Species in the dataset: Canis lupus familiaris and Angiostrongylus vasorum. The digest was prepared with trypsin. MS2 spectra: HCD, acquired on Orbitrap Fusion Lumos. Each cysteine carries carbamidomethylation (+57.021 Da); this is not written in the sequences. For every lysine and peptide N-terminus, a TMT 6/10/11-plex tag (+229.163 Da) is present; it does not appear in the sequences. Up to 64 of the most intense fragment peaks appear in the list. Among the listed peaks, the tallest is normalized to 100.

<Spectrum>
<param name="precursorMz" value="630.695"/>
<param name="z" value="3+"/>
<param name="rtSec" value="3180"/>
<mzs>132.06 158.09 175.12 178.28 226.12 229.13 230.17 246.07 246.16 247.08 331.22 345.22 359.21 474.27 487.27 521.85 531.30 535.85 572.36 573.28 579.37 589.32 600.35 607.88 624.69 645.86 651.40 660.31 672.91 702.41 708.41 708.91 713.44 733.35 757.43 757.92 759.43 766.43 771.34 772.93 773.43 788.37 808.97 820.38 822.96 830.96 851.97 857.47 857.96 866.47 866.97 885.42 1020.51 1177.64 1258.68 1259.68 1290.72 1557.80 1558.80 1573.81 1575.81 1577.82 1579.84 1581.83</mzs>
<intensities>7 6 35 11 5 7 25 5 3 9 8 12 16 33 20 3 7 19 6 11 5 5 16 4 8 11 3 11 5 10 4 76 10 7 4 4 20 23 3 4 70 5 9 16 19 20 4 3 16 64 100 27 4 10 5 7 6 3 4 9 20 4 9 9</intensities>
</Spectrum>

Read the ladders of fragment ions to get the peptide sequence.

The neutral mass calculated from the precursor m/z 630.695 and charge 3+ is 1889.063 Da.

y ions in order from the C-terminus, measured from water plus a proton (19.018):
y1 175.12: +156.10 = R
y2 246.16: +71.04 = A
y3 345.22: +99.06 = V
y4 474.27: +129.05 = E
y(n) 733.35: +259.08 = a gap that may be C(+57.02) + V, or M + Q (this step gives no order)
y(n) 820.38: +87.03 = S
y(n) 1177.64: +357.26 = K(+229.16)
y(n) 1290.72: +113.08 = L/I
The whole peptide (MH+) lies 599.35 above the last y ion, matching residues not identified by this step

b series (read from the N-terminus; start 1.007, a proton):
b1 359.21: +358.20 = E with the terminal +229.16
b2 487.27: +128.06 = Q
b3 600.35: +113.08 = L/I
b4 713.44: +113.09 = L/I

Result: EQLLKS[259.08]EVAR, incomplete where a mass is shown. L is written for L/I.

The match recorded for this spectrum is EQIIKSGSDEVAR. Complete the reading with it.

259.08: GSD, 259.080 by calculation
Whole peptide: calculated 1889.062 Da, measured 1889.063.

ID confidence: firm
Marked peaks: 175.12 y1; 246.16 y2; 345.22 y3; 474.27 y4; 733.35 y7; 820.38 y8; 1177.64 y9; 589.32 y9++; 1290.72 y10; 645.86 y10++; 702.41 y11++; 766.43 y12++; 359.21 b1; 487.27 b2; 600.35 b3; 713.44 b4; 535.85 b5++; 579.37 b6++; 607.88 b7++; 651.40 b8++; 708.91 b9++; 773.43 b10++; 822.96 b11++; 158.09 y1-NH3; 229.13 y2-NH3; 757.43 y12-H2O++; 757.92 y12-NH3++; 331.22 a1; 572.36 a3; 624.69 prec-H2O+++; 230.17 whole tag